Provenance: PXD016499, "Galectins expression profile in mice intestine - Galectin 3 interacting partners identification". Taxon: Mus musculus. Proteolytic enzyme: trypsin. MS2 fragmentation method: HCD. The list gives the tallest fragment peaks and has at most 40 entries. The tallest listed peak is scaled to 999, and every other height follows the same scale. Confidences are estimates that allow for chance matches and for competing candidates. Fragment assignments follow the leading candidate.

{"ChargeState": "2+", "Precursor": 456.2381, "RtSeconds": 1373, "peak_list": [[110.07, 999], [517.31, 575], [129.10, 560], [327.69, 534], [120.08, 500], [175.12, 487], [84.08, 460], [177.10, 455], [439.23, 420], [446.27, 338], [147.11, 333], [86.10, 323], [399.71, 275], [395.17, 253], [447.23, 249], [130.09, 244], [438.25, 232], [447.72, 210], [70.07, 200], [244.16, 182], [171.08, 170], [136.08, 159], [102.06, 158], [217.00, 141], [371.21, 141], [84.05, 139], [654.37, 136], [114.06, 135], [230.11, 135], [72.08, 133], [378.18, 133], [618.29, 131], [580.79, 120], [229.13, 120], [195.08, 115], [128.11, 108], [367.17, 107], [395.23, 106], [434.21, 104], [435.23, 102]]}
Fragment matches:
175.12	y1 +R
446.27	y4 +GTL
517.31	y5 +A
654.37	y6 +H
327.69	y6++
371.21	y7++ +S
399.71	y8++ +G
114.06	b1 +(ac)-A
171.08	b2 +G
395.17	b4 +SH
230.11	a3
367.17	a4
447.23	parent-H2O++
86.10	imm L/I
110.07	imm H
Possible sequences:
1) (ac)-AGSHAGTLR [99%]
Modified residues: acetylation on the N-terminus
Elemental formula: C37H62N14O13
Precursor mass error: -0.5 ppm
Share of listed intensity explained: 47%
Backbone bonds with an ion: 6 of 8
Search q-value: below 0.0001
From protein: Diphthine methyltransferase (Dph7, Q9CYU6)
Location: 2-10
Species: Mus musculus
Measured neutral mass: 910.462 Da